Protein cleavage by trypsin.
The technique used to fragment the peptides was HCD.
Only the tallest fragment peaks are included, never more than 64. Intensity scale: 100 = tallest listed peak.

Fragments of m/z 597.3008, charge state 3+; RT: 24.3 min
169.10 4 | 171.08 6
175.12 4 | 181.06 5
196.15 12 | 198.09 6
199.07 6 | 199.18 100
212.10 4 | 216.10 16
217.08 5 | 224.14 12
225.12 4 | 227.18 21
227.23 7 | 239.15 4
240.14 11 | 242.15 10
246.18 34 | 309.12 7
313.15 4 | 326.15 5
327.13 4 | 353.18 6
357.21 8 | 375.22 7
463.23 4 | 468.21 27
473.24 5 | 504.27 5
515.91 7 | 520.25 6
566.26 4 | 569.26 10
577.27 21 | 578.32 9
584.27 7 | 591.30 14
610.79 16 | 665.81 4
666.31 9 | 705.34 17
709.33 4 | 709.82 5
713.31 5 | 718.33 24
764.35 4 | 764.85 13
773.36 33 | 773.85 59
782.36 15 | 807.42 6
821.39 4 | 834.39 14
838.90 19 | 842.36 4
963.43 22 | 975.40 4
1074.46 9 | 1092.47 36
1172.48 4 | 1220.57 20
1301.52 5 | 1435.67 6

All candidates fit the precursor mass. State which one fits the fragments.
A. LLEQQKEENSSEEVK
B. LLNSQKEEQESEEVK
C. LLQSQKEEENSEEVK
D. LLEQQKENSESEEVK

LLQSQKEEENSEEVK, candidate C. Per candidate, the matched b and y ions number 7 for A, 7 for B, 15 for C and 7 for D.

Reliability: 99%
Marked peaks:
- a2, 199.18
- y13-17(2+), 773.85
- y9, 1092.47
- y2, 246.18
- y13-18(2+), 773.36
- y12(2+), 718.33
- y8, 963.43
- b2, 227.18
- y10, 1220.57
- y14(2+), 838.90
- y6, 705.34
- int. QS, 216.10
- y10(2+), 610.79
- y13(2+), 782.36
- y7, 834.39
- y5, 591.30
- int. LQ, 242.15
- y9-18, 1074.46
- y11-17(2+), 666.31
- y3-18, 357.21
- y3, 375.22
- int. QS-18, 198.09
- y12, 1435.67
- int. SE-18, 199.07
- y12-17(2+), 709.82
- int. SE, 217.08
- y4, 504.27
- int. SQKE, 473.24
- y11-18(2+), 665.81
- y12-18(2+), 709.33